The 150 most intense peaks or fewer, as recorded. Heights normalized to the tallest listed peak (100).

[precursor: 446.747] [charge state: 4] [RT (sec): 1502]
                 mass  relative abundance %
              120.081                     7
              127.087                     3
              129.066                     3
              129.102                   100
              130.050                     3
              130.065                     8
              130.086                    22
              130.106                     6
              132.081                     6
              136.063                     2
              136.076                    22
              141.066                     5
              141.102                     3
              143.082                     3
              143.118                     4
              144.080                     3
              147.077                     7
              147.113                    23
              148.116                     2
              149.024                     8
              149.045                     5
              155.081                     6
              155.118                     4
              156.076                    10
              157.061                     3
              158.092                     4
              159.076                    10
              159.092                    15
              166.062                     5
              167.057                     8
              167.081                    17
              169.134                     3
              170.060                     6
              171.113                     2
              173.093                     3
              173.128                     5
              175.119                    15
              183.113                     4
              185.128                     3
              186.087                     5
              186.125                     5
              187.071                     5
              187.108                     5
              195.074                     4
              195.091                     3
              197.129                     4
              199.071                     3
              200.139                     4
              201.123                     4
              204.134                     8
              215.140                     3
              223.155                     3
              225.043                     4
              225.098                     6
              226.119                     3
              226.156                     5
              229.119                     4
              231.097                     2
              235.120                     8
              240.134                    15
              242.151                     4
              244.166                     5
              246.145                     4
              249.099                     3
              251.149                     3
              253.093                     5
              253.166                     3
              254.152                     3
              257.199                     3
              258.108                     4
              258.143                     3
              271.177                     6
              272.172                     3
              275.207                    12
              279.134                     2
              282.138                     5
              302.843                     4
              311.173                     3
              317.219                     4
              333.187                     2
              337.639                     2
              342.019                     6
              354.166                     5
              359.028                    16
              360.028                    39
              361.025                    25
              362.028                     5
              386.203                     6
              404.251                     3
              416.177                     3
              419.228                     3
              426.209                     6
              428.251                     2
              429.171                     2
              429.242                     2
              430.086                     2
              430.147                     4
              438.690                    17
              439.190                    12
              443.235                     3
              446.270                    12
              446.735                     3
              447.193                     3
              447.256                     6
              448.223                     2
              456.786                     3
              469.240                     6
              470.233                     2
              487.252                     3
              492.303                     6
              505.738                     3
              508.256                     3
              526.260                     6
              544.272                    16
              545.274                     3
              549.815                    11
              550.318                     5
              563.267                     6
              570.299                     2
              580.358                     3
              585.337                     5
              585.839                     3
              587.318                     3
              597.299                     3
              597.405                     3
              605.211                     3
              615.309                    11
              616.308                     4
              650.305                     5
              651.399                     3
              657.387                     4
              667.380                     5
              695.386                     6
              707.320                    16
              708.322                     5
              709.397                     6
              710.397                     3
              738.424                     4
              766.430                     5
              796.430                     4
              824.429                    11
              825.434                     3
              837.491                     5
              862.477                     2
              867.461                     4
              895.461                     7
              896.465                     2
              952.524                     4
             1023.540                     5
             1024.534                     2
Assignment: KAADTGAADAVRGPVEKK
Confidence in the match: very strong
Modifications: none
Bonds covered: 13 of 17
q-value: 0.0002
Order not shown by the fragments: K1-A2, V11-R12, G13-V15
Fragment ions: 127.087 (b3-H2O^2); 129.102 (y1-H2O); 130.086 (y1-NH3); 147.113 (y1); 148.116 (y1 13C); 183.113 (b2-NH3); 200.139 (b2); 235.120 (b5-H2O^2); 253.166 (b3-H2O); 254.152 (b3-NH3); 257.199 (y2-H2O); 271.177 (b3); 275.207 (y2); 386.203 (b4); 404.251 (y3); 456.786 (y8^2); 469.240 (b5-H2O); 487.252 (b5); 492.303 (y9^2); 526.260 (b6-H2O); 544.272 (b6); 545.274 (b6 13C); 549.815 (y10^2); 550.318 (y10^2 13C); 585.337 (y11^2); 585.839 (y11^2 13C); 587.318 (a7); 597.299 (b7-H2O); 615.309 (b7); 616.308 (b7 13C); 657.387 (y6)

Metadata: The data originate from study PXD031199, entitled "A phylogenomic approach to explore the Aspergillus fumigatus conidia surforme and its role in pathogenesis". Experimental condition: material: conidial surface peptides (trypsin shaving); medium: potato dextrose agar. Proteins were subjected to digestion with trypsin. MS instrument: Q Exactive HF.